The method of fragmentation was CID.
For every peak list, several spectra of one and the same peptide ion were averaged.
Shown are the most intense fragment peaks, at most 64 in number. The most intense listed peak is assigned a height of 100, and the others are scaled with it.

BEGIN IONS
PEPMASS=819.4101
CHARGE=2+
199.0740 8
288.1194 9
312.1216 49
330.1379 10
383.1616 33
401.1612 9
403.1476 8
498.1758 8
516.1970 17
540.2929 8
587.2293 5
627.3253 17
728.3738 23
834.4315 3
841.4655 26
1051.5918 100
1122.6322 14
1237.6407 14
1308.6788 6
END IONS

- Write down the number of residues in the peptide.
  16 residues.

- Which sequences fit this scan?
  [Acetyl]-ADTADAPLLTSHGQAK - high

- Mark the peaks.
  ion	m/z
y10+	1051.59
b3-H2O+	312.12
b4-H2O+	383.16
y8+	841.47
y7+	728.37
b5+	516.20
y6+	627.33
y12+	1237.64
y11+	1122.63
b3+	330.14
b4+	401.16
int. DTA	288.12
int. DTAD	403.15
y5+	540.29
b5-H2O+	498.18
y13+	1308.68
b6+	587.23

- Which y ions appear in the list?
  y5, y6, y7, y8, y10, y11, y12 and y13.